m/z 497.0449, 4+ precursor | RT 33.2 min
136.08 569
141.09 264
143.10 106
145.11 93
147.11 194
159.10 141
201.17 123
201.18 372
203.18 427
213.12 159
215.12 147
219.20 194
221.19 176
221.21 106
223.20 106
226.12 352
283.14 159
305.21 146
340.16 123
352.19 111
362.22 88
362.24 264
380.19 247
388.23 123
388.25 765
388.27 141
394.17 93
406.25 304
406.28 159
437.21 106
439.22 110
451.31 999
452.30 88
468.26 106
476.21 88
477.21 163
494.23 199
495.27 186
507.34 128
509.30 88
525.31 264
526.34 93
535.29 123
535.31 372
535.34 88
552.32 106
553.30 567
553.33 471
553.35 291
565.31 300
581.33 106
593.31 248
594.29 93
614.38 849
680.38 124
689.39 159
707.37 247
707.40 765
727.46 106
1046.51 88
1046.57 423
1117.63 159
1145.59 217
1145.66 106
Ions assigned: 451.31 y1; 614.38 y2; 707.40 b4; 136.08 imm Y; 553.33 b2; 535.31 b2-H2O; 406.25 b1; 380.19 PGPQ internal; 494.23 PGPQGG internal; 689.39 b4-H2O; 283.14 GPQ internal; 305.21 cleaved tag; 340.16 GPQG internal; 727.46 y3; 437.21 PGPQG internal
Interpretation: (itraq8)-TFPGPQGGVIIYK(itraq8)
How sure: 0.99
Modified residues: an iTRAQ 8-plex tag on the N-terminus and an iTRAQ 8-plex tag on K13
Chemical formula: C80[13C]14H149N21[15N]2O23
Theoretical neutral mass: 1984.1607 Da
Cleavages seen: 6 of 12
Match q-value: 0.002
Taxon: Thermococcus eurythermalis
Observed mass: 1984.150 Da
Residues the ladder does not order: P3-G4, P5-I10

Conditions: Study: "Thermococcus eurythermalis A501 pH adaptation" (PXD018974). The sample was sourced from Thermococcus eurythermalis. The protease used was trypsin. Instrument | TripleTOF 5600.